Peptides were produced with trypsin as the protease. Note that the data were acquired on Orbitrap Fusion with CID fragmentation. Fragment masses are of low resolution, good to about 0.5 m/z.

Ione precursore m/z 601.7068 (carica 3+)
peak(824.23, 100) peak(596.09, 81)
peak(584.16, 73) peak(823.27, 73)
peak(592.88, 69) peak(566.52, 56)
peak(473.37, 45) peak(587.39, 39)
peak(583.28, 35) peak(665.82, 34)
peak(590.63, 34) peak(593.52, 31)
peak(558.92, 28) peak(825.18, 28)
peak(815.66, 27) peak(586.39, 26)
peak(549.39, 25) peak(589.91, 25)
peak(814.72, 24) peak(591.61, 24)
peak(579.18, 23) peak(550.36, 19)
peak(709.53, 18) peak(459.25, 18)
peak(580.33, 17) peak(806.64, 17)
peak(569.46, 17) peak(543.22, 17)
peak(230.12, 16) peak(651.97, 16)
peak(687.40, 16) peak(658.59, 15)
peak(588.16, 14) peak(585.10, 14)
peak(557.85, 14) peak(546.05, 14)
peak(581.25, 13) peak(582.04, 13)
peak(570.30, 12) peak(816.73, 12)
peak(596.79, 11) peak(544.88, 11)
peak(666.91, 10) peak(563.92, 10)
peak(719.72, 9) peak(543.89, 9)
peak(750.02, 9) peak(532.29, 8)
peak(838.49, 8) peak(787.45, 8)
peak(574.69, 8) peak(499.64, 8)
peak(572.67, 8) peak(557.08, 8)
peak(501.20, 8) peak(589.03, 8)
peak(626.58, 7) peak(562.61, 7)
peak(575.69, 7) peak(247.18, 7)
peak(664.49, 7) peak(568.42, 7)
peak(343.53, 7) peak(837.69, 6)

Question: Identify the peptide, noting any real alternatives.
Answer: [+229.1629]-RTAEQASK[+229.1629]PK[+229.1629] (confidence 0.98)

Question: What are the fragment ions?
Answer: 459.25 [a(2) or y(4)^2+] | 473.37 [y(2)] | 558.92 [y(6)^2+] | 596.09 [p-18^3+] | 665.82 [b(8)^2+] | 687.40 [b(4)] | 709.53 [y(9)^2+]

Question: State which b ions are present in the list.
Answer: b4 and b8.

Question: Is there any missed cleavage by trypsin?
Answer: 1, C-terminal to R1.

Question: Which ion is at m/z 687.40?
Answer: Ion b(4) is the peak at m/z 687.40: the first 4 residues (RTAE), charge 1+.

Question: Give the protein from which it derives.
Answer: Zinc finger C3H1 domain-containing protein (ZFC3H1, O60293), residues 743 to 752.